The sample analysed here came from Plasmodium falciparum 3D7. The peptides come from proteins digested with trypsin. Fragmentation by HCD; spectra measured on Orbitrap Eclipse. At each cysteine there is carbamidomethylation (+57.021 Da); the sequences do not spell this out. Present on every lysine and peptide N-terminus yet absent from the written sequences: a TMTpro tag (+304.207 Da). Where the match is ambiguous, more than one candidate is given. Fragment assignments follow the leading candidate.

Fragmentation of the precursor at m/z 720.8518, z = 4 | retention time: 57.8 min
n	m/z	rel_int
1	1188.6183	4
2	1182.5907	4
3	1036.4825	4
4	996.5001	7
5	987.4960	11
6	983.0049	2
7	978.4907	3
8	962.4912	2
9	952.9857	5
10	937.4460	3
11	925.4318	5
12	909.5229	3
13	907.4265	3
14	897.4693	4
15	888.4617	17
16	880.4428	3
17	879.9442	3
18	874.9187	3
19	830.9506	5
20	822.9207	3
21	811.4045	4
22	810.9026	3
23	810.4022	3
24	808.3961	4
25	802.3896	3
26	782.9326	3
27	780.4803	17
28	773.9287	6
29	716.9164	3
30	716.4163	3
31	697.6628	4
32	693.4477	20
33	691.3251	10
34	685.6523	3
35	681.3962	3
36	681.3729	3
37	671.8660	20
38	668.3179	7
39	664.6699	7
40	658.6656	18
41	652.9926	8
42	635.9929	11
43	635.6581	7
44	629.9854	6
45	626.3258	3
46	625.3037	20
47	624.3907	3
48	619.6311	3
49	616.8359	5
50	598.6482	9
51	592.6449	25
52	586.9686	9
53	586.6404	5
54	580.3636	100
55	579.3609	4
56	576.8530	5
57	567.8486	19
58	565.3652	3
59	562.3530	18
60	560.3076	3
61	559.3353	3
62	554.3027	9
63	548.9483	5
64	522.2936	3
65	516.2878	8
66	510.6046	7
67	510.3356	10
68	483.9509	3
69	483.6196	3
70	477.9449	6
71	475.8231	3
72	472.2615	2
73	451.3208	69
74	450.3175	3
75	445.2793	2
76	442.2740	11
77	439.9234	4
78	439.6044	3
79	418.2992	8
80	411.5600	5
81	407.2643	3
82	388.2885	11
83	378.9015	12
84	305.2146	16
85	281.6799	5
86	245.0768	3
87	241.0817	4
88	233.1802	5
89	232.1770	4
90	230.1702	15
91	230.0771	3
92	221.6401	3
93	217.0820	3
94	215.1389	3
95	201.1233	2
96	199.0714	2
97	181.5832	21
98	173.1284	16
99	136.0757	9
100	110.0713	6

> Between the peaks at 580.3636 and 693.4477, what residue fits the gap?
Observed 113.0841, residue mass 113.0841, matched to leucine or isoleucine (L/I).

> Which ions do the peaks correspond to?
y1: 451.3208
y2: 580.3636
y3: 693.4477
y4: 780.4803
y5: 909.5229
b3^2: 475.8231
b5^2: 616.8359
b5^3: 411.5600
y2-H2O: 562.3530
y2-H2O^2: 281.6799
b4-H3PO4^2: 510.3356
b5-H3PO4^2: 567.8486
b6-H3PO4^2: 624.3907
b9-H3PO4^2: 822.9207
b10-H3PO4^2: 879.9442
b11-H3PO4^2: 937.4460
intact tag: 305.2146
b10-H3PO4^2 13C: 880.4428

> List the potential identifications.
RKGS[Phospho]DIS[Phospho]DDNDESIEK
Estimated confidence: 98%